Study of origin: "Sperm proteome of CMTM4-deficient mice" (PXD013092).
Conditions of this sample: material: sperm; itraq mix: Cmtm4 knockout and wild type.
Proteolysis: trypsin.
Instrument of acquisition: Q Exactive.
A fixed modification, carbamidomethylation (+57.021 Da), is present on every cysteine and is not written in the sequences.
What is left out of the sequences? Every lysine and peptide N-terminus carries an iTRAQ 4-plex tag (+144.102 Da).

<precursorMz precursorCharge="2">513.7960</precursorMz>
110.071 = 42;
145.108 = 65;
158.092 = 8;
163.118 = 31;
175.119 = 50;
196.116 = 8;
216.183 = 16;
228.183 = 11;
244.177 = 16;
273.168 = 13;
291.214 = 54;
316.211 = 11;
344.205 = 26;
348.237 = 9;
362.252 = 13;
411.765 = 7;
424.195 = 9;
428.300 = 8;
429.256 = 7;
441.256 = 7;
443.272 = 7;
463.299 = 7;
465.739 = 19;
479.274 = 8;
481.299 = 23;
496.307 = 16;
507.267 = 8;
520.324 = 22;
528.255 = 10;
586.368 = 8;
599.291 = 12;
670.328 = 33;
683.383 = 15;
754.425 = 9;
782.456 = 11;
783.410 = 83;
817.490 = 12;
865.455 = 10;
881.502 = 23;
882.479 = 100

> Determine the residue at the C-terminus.
R = arginine.

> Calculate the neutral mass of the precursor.
In daltons, 1025.577, from (m/z − 1.00728) × 2.

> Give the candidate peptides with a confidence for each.
VLAASHER - almost certain

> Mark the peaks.
175.119 (y1); 528.255 (y4); 599.291 (y5); 670.328 (y6); 783.410 (y7); 244.177 (b1); 428.300 (b3); 586.368 (b5); 158.092 (y1-NH3); 424.195 (y3-NH3); 216.183 (a1); 110.071 (H immonium); 145.108 (intact tag)

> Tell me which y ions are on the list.
y1, y4, y5, y6 and y7.

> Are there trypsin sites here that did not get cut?
There are none.